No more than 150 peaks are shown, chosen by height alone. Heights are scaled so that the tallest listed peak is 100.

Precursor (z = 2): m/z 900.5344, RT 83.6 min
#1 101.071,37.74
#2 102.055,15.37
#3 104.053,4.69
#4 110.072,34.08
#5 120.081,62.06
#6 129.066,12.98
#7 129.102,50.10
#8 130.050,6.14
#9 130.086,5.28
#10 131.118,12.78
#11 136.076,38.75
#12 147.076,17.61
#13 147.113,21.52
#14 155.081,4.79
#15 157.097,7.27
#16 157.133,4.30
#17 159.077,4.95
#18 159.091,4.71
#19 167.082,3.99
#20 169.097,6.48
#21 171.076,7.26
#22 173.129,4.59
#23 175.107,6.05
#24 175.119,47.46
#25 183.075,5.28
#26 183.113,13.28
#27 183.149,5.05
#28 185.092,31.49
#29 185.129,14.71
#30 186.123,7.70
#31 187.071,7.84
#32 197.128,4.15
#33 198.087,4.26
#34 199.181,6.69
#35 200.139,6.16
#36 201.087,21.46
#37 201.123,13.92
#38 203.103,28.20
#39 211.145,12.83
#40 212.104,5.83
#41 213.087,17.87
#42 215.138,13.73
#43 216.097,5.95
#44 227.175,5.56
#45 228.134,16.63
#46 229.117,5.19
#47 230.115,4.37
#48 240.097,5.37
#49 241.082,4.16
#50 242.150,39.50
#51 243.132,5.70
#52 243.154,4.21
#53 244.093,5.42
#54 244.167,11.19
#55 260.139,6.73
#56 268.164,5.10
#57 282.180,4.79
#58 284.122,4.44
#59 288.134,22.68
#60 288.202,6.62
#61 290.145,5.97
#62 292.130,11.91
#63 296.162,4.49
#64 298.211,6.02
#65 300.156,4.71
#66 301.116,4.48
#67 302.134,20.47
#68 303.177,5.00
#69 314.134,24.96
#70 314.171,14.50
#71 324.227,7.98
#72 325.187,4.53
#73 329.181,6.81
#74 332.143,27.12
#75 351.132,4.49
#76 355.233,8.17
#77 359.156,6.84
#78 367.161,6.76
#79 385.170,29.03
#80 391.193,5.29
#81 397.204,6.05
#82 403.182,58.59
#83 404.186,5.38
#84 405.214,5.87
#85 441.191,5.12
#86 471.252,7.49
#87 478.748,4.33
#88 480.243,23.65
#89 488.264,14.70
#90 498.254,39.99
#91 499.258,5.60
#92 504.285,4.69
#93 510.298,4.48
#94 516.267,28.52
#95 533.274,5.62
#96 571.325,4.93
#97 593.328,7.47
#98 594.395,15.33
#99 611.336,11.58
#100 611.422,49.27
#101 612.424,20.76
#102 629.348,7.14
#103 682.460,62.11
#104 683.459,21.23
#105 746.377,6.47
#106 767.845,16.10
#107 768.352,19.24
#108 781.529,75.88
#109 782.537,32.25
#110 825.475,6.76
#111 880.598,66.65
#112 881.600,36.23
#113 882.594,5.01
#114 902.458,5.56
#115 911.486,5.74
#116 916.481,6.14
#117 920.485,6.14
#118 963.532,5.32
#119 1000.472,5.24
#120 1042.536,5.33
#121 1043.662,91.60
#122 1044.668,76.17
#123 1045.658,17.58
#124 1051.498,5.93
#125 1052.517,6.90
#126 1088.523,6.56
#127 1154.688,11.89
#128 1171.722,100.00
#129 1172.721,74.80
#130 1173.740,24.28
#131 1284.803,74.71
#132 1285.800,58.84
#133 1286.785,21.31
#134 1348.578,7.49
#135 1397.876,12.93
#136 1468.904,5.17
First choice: TTEALLQYVVAPLILR, secure, 99%
Mods: none
Formula: C84H142N20O23
Monoisotopic mass: 1799.0557 Da
Mass error: -0.8 ppm
Organism: Drosophila melanogaster
Observed mass: 1799.054 Da
Residues the ladder does not order: P12-I14
Assigned peaks: y10 = 1171.722; y9 = 1043.662; y9 iso1 = 1044.668; y7 = 781.529; y10 iso1 = 1172.721; y11 = 1284.803; y8 = 880.598; y6 = 682.460; y11 iso1 = 1285.800; b4 = 403.182; y5 = 611.422; y1 = 175.119; b5-H2O = 498.254; internal-LQ = 242.150; imm. Y = 136.076; imm. Q = 101.071; y8 iso1 = 881.600; y7 iso1 = 782.537; b2-H2O = 185.092; b4-H2O = 385.170; b5 = 516.267; b2 = 203.103; b3 = 332.143; b3-H2O = 314.134; internal-EA = 201.087; y6 iso1 = 683.459; y5 iso1 = 612.424; internal-TEA = 302.134; imm. E = 102.055; y5-NH3 = 594.395; internal-AL = 185.129; internal-EAL = 314.171; y12 = 1397.876; internal-PL = 211.145; internal-QY = 292.130; y10-NH3 = 1154.688; b6-H2O = 611.336; internal-LLQ = 355.233; internal-PLI = 324.227; b6 = 629.348; internal-LL-CO = 199.181; y2 = 288.202; internal-AP = 169.097; b8 = 920.485; a2 = 175.107; internal-ALL = 298.211; internal-LQY = 405.214; b5-H2O iso1 = 499.258; internal-LL = 227.175; b8-H2O = 902.458; b4 iso1 = 404.186; internal-EA-H2O = 183.075; y13 = 1468.904; internal-VAP = 268.164; internal-PL-CO = 183.149; internal-APL = 282.180; internal-LQYV = 504.285; internal-EAL-H2O = 296.162; internal-TEA-H2O = 284.122; internal-AL-CO = 157.133; internal-LQ iso1 = 243.154

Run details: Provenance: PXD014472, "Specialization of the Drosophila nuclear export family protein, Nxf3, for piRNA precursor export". Derived from Drosophila melanogaster. Sample details: strain: w1118; material: ovary; genotype: wild type (control); time: 3-5 days old; treatment: Nxf3 immunoprecipitation; extract: anti-Nxf3 immunoprecipitate, on-bead trypsin digest. Cleavage enzyme: trypsin. Spectra were acquired by HCD fragmentation; the instrument was Q Exactive HF.